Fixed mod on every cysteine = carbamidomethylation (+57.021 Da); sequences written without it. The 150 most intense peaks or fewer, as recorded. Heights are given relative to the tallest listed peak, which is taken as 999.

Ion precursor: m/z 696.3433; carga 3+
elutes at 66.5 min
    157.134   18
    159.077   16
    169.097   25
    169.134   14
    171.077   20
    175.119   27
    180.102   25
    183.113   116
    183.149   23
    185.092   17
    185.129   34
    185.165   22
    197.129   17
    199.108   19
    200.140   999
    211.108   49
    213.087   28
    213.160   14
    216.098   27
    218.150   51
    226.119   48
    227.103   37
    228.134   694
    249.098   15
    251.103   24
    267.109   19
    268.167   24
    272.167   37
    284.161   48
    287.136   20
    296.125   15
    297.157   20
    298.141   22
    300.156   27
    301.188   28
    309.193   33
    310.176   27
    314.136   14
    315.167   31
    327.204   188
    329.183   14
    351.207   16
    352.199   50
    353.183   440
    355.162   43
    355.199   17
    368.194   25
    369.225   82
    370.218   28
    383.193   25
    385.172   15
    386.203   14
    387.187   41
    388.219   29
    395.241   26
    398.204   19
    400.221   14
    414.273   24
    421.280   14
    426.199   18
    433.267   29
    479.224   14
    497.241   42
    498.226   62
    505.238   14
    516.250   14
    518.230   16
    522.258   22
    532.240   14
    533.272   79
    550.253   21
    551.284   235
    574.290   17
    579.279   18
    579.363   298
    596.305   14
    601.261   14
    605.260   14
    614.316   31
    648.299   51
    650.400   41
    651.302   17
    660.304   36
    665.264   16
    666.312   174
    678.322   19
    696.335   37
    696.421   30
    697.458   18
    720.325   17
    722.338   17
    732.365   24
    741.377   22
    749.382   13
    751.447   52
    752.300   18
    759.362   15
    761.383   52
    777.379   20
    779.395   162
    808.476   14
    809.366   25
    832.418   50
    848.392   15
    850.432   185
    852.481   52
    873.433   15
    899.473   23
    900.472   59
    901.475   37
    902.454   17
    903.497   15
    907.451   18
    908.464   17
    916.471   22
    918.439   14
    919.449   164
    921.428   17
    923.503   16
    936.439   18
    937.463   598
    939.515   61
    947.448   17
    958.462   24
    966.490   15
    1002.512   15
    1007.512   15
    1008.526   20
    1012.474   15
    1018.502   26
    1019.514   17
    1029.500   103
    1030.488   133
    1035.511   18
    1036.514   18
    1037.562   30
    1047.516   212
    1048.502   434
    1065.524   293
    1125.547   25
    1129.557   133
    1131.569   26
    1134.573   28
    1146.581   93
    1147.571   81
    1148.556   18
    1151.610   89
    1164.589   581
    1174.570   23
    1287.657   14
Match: LASPEYQM(+15.99)PDSTTAPLPPR (90%)
Chemical formula: C91H143N23O31S
Theoretical neutral mass: 2086.0041 Da
Precursor error: +1.9 ppm
Intensity explained: 9%
Bond coverage: 10 of 18
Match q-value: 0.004
Stretches of unproven order: L1-A2, S3-M8, P9-D10, P15-L16
Interpreted peaks:
y5 579.363
y11 1151.610
y3 369.225
y9 939.515
y8 852.481
y7 751.447
y3-NH3 352.199
y6 650.400
y2 272.167
b2 185.129
y11-NH3 1134.573
y1 175.119
a2 157.134
b4-H2O 351.207

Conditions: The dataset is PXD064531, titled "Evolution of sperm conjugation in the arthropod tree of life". Conditions of this sample: organism: Cuerna striata; material: spermatostyles (pooled from several males); extract: SDS-PAGE gel slice, in-gel tryptic digest; fraction: gel slice 2. Proteins were cut into peptides with trypsin. For these measurements the instrument was Orbitrap Fusion Lumos.